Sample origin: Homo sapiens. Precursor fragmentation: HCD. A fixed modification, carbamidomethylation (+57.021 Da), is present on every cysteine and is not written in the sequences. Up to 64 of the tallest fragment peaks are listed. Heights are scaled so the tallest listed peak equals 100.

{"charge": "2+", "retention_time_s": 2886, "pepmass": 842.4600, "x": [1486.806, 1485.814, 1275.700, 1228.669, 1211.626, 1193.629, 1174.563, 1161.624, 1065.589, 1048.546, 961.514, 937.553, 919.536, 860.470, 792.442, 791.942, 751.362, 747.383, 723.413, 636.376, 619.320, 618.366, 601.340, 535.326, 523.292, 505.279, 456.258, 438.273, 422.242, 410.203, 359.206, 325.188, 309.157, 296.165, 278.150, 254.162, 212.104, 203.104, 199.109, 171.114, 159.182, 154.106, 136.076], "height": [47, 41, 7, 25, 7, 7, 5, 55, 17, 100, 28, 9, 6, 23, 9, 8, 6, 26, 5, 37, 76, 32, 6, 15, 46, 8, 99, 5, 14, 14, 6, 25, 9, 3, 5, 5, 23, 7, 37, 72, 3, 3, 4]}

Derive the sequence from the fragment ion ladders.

The precursor, m/z 842.4600 with charge state 2+, has neutral mass 1682.905 Da.

Here is the y series, read from the C-terminus and starting from water plus a proton (19.018):
y2 203.104: +184.086 = maybe P + S; order not shown
y3 359.206: +156.102 = R
y4 456.258: +97.052 = P
y5 619.320: +163.062 = Y
y6 747.383: +128.063 = Q
y7 860.470: +113.087 = L/I
y8 961.514: +101.044 = T
y9 1048.546: +87.032 = S
y10 1161.624: +113.078 = L/I
y ion 1485.814: +324.190 = a gap that this step does not resolve
Mass difference, last y ion to MH+: 198.10 = maybe P + T; order not shown

With a proton (1.007) as the starting point, the b ladder from the N-terminus reads:
b2 199.109: +198.102 = maybe P + T; order not shown
b3 296.165: +97.056 = P
b4 410.203: +114.038 = N
b5 523.292: +113.089 = L/I
b6 636.376: +113.084 = L/I
b7 723.413: +87.037 = S
b9 937.553: +214.140 = maybe L/I + T; order not shown
b11 1228.669: +291.116 = maybe Q + Y; order not shown

Putting the steps together: <gap 198.102>PNLLSTLQYPR<gap 184.086>. This is not a full sequence. I and L are not distinguished.

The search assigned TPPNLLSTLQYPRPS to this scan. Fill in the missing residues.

TP weighs 198.100, for the gap of 198.102.
PS weighs 184.085, for the gap of 184.086.
The whole peptide comes to 1682.899 Da, against 1682.905 measured.

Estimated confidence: 99%
Fragment annotation:
136.076 immonium Y
171.114 a2
199.109 b2
203.104 y2
212.104 int(PN)
254.162 int(PR)
278.150 b3-H2O
296.165 b3
309.157 int(PPN)
325.188 int(PNL)
359.206 y3
410.203 b4
422.242 int(PPNL)
438.273 int(PNLL)
456.258 y4
505.279 b5-H2O
523.292 b5
535.326 int(PPNLL)
618.366 b6-H2O
619.320 y5
636.376 b6
723.413 b7
747.383 y6
791.942 y14²⁺
792.442 y14²⁺ M+1
860.470 y7
919.536 b9-H2O
937.553 b9
961.514 y8
1048.546 y9
1065.589 b10
1161.624 y10
1211.626 b11-NH3
1228.669 b11
1485.814 y13
1486.806 y13 M+1